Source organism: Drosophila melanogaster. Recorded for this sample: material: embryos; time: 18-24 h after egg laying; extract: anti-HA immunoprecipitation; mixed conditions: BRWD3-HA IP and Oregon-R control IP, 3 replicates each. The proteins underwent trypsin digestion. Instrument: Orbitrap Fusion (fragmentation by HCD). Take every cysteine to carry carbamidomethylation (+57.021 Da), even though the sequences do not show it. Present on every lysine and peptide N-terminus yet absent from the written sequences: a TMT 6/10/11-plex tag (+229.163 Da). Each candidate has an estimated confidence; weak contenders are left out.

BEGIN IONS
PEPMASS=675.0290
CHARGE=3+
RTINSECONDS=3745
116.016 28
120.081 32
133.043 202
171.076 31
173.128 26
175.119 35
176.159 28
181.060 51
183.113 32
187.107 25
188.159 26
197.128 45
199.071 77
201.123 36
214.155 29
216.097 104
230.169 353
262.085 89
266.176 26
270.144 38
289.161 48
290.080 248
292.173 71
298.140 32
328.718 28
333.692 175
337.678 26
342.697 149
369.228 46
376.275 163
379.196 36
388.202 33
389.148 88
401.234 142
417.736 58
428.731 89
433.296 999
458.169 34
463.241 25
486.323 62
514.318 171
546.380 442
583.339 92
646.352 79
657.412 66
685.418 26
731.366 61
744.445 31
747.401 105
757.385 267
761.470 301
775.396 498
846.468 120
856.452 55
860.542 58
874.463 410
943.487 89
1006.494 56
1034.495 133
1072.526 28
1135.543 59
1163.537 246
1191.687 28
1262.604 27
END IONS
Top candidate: GNLCTVCEVSQIGK [high]
PTMs: only the fixed ones
Formula: C79[13C]8H149N21[15N]2O27S2
Precursor mass error: +0.4 ppm
Cleavages seen: 10 of 13
Assignments: 433.30: y2, 775.40: b5, 546.38: y3, 874.46: b6, 230.17: intact tag, 761.47: y5, 757.39: b5-H2O, 290.08: internal-CE, 1163.54: b8, 133.04: immonium C(cam), 514.32: b3, 376.28: y1, 401.23: b2, 1034.50: b7, 846.47: a6, 747.40: a5, 216.10: internal-SQ, 262.09: internal-CT, 389.15: internal-VCE, 657.41: y4-NH3, 486.32: a3, 1135.54: a8, 860.54: y6, 1006.49: a7, 856.45: b6-H2O, 201.12: internal-TV, 183.11: internal-TV-H2O, 744.45: y5-NH3, 1262.60: b9, 173.13: internal-TV-CO, 187.11: internal-VS